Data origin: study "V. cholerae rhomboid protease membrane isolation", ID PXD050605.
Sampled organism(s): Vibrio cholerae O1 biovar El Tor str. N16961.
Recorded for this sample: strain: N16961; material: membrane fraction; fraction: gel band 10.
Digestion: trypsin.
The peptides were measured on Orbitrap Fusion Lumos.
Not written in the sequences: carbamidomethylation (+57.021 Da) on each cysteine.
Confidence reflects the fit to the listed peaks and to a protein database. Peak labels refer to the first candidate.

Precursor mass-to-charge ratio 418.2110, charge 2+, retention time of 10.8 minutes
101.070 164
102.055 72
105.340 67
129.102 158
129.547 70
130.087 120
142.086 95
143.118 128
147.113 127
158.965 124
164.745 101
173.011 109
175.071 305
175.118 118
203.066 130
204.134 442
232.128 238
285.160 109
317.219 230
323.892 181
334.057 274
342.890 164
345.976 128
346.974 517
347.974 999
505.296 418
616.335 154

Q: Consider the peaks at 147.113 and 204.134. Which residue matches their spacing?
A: The spacing of 57.021 matches glycine (G), whose residue mass is 57.021.

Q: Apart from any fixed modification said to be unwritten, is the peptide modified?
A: No modification to report.

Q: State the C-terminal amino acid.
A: Lysine, K.

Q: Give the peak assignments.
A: 101.070 is Imm-Q, 129.102 is y1-H2O, 130.087 is y1-NH3, 147.113 is y1, 175.071 is a2, 203.066 is b2, 204.134 is y2, 317.219 is y3, 505.296 is y5, 616.335 is y6-NH3

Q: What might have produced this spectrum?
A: DSQSTLGK
Confidence in the match: secure, 99%

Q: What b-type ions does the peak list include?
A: b2.

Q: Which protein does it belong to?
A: Periplasmic protein (VC_A0167, Q9KMZ9), residues 219 to 226.